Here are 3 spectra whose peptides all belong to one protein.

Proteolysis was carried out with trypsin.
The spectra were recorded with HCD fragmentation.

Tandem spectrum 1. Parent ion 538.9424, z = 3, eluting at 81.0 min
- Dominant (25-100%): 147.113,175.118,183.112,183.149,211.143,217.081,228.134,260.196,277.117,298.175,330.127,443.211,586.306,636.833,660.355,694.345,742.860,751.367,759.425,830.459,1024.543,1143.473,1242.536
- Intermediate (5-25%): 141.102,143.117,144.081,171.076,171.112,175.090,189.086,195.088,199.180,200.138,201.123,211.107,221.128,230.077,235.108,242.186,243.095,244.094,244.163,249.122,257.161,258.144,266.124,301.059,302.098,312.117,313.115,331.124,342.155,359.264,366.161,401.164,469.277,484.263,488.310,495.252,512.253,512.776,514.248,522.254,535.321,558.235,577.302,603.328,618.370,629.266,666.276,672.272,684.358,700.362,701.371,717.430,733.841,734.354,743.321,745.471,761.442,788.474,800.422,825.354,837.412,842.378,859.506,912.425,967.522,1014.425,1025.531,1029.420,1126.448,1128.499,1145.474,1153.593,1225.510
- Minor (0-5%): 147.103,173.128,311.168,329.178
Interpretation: INDTFGHAVGDEVIK (0.99)
Ion assignments: y1+ (147.11); a2+ (200.14); b2-NH3+ (211.11); b2+ (228.13); y2-H2O+ (242.19); y2+ (260.20); int GHA (266.12); int GDE (302.10); int NDT-H2O (313.12); int NDT (331.12); int FGH (342.16); y3+ (359.26); int VGDE (401.16); y9++ (484.26); y4+ (488.31); y10++ (512.78); y11-H2O++ (577.30); y11++ (586.31); y5+ (603.33); y12++ (636.83); y6+ (660.36); y13++ (694.35); y14-NH3++ (742.86); y14++ (751.37); y7+ (759.43); y8+ (830.46); y9+ (967.52); y10+ (1024.54); y11-H2O+ (1153.59)

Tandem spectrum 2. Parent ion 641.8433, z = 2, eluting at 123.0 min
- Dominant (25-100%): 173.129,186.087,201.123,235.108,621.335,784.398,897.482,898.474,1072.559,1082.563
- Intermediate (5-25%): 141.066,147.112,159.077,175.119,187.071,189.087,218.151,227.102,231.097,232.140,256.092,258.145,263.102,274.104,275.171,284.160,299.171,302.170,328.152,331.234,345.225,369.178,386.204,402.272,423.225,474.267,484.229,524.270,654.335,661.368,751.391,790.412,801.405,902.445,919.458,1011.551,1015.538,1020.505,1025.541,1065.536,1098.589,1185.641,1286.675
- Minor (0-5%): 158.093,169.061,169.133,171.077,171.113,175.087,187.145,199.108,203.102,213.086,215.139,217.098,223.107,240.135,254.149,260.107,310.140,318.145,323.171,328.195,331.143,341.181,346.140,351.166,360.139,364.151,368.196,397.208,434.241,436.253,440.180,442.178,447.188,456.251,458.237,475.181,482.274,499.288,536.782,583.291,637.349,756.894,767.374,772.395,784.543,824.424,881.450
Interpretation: SLGQLYFELGR (0.99)
Ion assignments: y1-NH3+ (158.09); int LG (171.11); a2+ (173.13); y1+ (175.12); int GQ (186.09); b2+ (201.12); y2+ (232.14); b3-H2O+ (240.14); b3+ (258.15); int LGQ (299.17); y3-NH3+ (328.20); y3+ (345.23); b4-H2O+ (368.20); b4-NH3+ (369.18); b4+ (386.20); int YFE (440.18); y4+ (474.27); b5+ (499.29); y5+ (621.34); y6-NH3+ (767.37); y6+ (784.40); y7+ (897.48); y8+ (1025.54); y9-NH3+ (1065.54); y9+ (1082.56)
Probably co-isolated: GESIFNITFEK (2+, m/z 642.83): y1+ (147.11); b2+ (187.07); b3+ (274.10); y3+ (423.23); y4+ (524.27); y8+ (1011.55); y9+ (1098.59)

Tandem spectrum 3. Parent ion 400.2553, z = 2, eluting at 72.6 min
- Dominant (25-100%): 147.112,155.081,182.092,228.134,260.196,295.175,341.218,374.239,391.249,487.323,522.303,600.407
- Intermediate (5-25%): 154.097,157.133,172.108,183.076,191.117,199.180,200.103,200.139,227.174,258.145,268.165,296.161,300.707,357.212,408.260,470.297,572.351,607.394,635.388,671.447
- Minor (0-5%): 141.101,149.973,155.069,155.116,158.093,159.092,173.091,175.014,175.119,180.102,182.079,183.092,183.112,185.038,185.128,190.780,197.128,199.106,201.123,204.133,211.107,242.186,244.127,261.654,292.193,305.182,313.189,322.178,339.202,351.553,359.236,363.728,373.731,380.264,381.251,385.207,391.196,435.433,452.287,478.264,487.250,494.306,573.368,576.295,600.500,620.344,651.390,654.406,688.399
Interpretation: QALLNLK (0.99)
Ion assignments: y1+ (147.11); int AL-CO (157.13); a2+ (172.11); b2-H2O+ (182.09); b2-NH3+ (183.08); int AL (185.13); int LL-CO (199.18); b2+ (200.10); int LN-CO (200.14); int LL (227.17); int LN (228.13); y2-H2O+ (242.19); y2+ (260.20); y5-NH3++ (292.19); b3-H2O+ (295.18); b3-NH3+ (296.16); y5++ (300.71); b3+ (313.19); int LLN (341.22); y3-NH3+ (357.21); y3+ (374.24); prec-H2O++ (391.25); b4-H2O+ (408.26); y4-NH3+ (470.30); y4+ (487.32); b5-H2O+ (522.30); y5+ (600.41); b6-H2O+ (635.39); y6+ (671.45)

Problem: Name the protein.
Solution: diguanylate cyclase (B9G79_00860, A0A1Z3N416, Bdellovibrio bacteriovorus).

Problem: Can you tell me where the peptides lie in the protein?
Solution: SLGQLYFELGR (298-308), QALLNLK (318-324), INDTFGHAVGDEVIK (499-513).

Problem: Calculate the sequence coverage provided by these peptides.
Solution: The sequence coverage is 33 of 620 residues, equal to 5%.